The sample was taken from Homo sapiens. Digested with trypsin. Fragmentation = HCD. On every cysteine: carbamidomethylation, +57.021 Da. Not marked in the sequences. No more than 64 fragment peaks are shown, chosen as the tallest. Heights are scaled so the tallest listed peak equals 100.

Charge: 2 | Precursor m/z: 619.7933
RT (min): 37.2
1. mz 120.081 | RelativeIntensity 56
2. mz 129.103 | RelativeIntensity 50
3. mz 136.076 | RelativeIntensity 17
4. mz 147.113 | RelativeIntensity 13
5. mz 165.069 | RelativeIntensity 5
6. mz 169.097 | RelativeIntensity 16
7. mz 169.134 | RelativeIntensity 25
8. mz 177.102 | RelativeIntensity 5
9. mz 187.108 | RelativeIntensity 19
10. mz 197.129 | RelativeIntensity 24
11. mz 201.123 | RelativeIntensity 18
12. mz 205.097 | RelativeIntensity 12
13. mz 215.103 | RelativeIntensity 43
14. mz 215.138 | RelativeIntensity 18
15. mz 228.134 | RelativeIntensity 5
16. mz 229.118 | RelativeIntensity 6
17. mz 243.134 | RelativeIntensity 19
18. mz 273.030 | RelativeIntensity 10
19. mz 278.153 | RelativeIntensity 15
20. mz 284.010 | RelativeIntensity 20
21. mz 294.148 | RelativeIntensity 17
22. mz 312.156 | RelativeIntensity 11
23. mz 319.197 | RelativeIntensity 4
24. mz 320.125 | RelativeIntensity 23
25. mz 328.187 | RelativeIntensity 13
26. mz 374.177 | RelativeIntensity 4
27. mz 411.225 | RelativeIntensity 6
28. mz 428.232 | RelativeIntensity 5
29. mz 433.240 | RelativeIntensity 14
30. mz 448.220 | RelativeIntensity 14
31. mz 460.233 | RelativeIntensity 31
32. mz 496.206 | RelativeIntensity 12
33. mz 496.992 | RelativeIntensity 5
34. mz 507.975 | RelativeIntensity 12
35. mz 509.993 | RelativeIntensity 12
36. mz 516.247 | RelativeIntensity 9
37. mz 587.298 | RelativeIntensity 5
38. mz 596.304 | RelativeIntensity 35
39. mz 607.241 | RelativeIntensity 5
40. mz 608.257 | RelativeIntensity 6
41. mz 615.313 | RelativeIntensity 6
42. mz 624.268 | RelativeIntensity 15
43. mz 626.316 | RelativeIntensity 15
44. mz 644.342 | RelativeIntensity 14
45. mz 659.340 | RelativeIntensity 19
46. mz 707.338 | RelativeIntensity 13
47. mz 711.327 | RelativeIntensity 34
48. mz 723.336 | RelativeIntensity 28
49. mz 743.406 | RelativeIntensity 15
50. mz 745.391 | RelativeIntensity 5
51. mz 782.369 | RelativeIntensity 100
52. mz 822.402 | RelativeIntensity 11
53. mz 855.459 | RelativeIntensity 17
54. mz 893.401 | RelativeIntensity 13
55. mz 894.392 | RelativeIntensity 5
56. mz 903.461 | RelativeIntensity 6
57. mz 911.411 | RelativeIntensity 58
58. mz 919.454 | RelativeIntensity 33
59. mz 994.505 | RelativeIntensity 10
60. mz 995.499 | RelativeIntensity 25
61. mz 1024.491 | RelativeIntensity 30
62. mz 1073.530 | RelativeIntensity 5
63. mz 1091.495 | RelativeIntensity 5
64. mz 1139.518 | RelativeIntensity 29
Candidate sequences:
* VDLQ[Deamidated]ADYNTAK | 90%
Chemical formula: C53H83N13O21
Calculated monoisotopic mass: 1237.5826 Da
Precursor mass error: -8.6 ppm
Intensity explained: 43%
Bonds covered: 9 of 10
Source protein: Inhibitor of nuclear factor kappa-B kinase subunit epsilon (IKBKE, Q14164)
Organism: Homo sapiens
Residues the ladder does not order: T9-A10
Labelled peaks: y1 at 147.113, y3 at 319.197, y4 at 433.240, y5 at 596.304, y6 at 711.327, y7 at 782.369, y8 at 911.411, y9 at 1024.491, y10 at 1139.518, b2 at 215.103, b3 at 328.187, y1-H2O at 129.103, y2-NH3 at 201.123, y8-H2O at 893.401, y8-NH3 at 894.392, a2 at 187.108, imm(Y) at 136.076
Further peaks fit a co-eluting peptide: FGDPVVQSDM[Oxidation]K, charge 2, m/z 619.79; its peaks: b2 at 205.097, y2 at 294.148, b3 at 320.125, y4 at 496.206, b5 at 516.247, b6 at 615.313, y5 at 624.268, y6 at 723.336, y7 at 822.402, y8 at 919.454